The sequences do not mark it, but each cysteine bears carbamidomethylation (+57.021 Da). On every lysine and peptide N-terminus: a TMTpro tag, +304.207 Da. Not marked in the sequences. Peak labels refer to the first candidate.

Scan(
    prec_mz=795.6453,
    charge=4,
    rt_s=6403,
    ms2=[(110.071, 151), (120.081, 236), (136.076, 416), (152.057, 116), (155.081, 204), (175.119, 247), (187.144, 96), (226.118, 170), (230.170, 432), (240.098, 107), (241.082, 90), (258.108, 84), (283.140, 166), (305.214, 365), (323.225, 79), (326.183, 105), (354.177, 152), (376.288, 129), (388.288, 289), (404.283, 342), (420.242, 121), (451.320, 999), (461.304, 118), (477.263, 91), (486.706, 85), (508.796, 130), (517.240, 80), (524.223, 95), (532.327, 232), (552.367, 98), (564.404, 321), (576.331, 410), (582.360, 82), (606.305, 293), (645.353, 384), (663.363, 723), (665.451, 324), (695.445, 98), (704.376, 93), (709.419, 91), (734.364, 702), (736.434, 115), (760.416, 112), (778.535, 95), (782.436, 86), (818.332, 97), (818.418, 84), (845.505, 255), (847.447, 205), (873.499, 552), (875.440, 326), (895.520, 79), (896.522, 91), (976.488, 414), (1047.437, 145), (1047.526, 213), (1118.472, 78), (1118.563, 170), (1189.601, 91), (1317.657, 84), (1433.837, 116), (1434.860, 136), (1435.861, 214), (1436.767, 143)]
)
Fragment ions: {"175.119": "y1", "532.327": "y4", "704.376": "y6", "818.418": "y7", "875.440": "y8", "976.488": "y9", "1047.526": "y10", "1118.563": "y11", "1189.601": "y12", "1317.657": "y14", "404.283": "b1", "461.304": "b2", "576.331": "b3", "663.363": "b4", "760.416": "b5", "873.499": "b6", "645.353": "b4-H2O", "376.288": "a1", "845.505": "a6", "226.118": "internal PGA", "283.140": "internal PGAG", "354.177": "internal PGAGA", "517.240": "internal PGAGAY", "136.076": "Y immonium", "305.214": "tag ion"}
Peptide: VGDSPIPGAGAYADDTAGAAAATGNGDILMR
Estimated probability: 99%
Chemical formula: C128[13C]7H216N36[15N]2O48S
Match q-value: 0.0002
Taxon: Homo sapiens

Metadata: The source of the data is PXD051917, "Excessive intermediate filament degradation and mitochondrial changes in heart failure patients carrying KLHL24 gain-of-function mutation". Species of origin: Homo sapiens. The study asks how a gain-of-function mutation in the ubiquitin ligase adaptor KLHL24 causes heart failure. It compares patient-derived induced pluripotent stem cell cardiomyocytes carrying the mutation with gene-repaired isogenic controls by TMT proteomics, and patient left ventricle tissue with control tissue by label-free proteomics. Cleaved with trypsin. The mass spectrometer used was Orbitrap Exploris 480, with HCD as the fragmentation method.